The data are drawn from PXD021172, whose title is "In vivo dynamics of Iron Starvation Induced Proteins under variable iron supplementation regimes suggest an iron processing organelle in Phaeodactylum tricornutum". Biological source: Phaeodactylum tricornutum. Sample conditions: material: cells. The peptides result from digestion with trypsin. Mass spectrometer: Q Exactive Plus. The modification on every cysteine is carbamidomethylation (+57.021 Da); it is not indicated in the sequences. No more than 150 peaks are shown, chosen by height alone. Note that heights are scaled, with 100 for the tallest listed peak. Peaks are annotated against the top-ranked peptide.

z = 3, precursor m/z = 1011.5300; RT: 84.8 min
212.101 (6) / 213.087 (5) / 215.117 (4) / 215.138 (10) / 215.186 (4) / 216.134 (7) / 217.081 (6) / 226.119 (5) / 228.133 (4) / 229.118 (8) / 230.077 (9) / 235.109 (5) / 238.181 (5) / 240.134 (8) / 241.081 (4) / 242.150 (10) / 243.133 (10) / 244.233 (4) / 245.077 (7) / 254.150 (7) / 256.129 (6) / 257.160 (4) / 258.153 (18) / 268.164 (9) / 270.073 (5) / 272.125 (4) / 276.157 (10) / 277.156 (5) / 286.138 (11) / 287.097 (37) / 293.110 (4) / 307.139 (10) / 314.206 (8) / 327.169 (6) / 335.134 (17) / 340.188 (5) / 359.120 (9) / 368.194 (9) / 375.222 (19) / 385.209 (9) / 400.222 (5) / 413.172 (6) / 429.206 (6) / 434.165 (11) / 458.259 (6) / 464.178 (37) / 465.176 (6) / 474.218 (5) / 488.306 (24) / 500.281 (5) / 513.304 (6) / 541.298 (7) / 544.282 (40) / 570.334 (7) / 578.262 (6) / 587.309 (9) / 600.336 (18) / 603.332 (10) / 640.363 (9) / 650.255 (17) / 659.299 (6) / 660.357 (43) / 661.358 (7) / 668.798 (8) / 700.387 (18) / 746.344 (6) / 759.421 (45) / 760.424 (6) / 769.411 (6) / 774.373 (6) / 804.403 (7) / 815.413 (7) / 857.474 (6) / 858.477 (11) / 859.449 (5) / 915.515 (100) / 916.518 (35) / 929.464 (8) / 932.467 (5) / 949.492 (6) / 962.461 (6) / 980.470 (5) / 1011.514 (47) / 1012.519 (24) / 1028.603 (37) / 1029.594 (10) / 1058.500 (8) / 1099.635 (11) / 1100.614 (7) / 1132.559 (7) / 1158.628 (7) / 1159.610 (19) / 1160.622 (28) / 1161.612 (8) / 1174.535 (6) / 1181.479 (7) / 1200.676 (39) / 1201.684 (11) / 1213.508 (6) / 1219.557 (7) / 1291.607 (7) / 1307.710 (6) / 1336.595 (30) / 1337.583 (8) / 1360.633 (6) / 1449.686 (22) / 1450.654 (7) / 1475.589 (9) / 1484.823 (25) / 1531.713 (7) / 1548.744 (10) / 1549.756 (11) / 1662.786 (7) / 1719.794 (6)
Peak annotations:
- int(LT), 215.14
- b2, 216.13
- int(DE-CO), 217.08
- int(IN), 228.13
- int(DL), 229.12
- int(ND), 230.08
- int(ALG), 242.15
- int(IE), 243.13
- int(DE), 245.08
- int(VGD), 272.13
- y2, 276.16
- int(GDL), 286.14
- int(EY), 293.11
- int(NDE), 359.12
- y3, 375.22
- int(DLVG), 385.21
- b4, 458.26
- y4, 488.31
- b5, 587.31
- y5, 603.33
- y6, 660.36
- y6 M+1, 661.36
- b11++, 668.80
- b6, 700.39
- y7, 759.42
- y7 M+1, 760.42
- y8, 858.48
- y9, 915.52
- y9 M+1, 916.52
- b8, 929.46
- y10, 1028.60
- b9, 1058.50
- y11, 1099.64
- y12, 1200.68
- y12 M+1, 1201.68
- b11, 1336.60
- b12, 1449.69
- y16, 1484.82
- b13-NH3, 1531.71
- b13, 1548.74
- b13 M+1, 1549.76
- b15, 1662.79
- b16, 1719.79
Peptide: SKIEEINDEYDLVGGGLTALGVVGDLVEK, 0.99
PTMs: none
Molecular formula: C133H218N32O48
Theoretical neutral mass: 3031.5601 Da
Intensity explained: 50%
Bond coverage: 22 of 28
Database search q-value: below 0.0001
Organism: Phaeodactylum tricornutum
Observed mass: 3031.568 Da
Stretches of unproven order: S1-K2, I3-E4, N7-D8, Y10-D11, E28-K29